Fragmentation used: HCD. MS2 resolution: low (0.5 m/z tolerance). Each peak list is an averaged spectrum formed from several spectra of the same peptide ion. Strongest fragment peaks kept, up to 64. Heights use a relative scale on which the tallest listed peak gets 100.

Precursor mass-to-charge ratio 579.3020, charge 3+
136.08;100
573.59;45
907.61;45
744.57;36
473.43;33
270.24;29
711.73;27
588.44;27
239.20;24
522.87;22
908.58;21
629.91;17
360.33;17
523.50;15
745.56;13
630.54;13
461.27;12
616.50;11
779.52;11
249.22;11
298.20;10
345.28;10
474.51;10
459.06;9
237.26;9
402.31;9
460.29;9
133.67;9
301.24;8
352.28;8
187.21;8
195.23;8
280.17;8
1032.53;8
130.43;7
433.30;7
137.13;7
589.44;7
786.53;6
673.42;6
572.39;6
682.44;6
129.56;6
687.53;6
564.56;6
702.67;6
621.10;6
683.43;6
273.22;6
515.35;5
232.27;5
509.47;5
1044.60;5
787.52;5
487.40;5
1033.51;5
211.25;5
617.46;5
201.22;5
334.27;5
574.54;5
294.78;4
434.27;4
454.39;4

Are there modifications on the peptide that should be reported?
No, there is none to report.

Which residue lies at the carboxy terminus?
It is lysine (K).

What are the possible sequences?
QWYLTHYGVDIGRK, 99%

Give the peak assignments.
136.08 [Imm-Y], 907.61 [y8], 744.57 [y7], 473.43 [y4], 711.73 [y12^2], 588.44 [y5], 522.87 [y9^2], 908.58 [y8 M+1], 629.91 [y11^2], 360.33 [y3], 745.56 [y7 M+1], 461.27 [b3-NH3], 249.22 [y7^3], 298.20 [b2-NH3], 474.51 [y4 M+1], 237.26 [y4^2], 1032.53 [b8-NH3], 589.44 [y5 M+1], 786.53 [b13-H2O^2], 687.53 [y6], 1044.60 [y9], 1033.51 [b8-NH3 M+1], 294.78 [y5^2], 454.39 [y8^2]

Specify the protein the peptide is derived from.
Small ribosomal subunit protein eS8 (RPS8, Q08069), residues 112 to 125.

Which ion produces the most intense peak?
Peak at m/z 136.08, assigned Imm-Y: the immonium ion of tyrosine.

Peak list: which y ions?
y3, y4, y5, y6, y7, y8, y9, y11 and y12.

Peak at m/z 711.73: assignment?
The ion observed at m/z 711.73 is y12^2. It represents the last 12 residues (YLTHYGVDIGRK), charge 2+.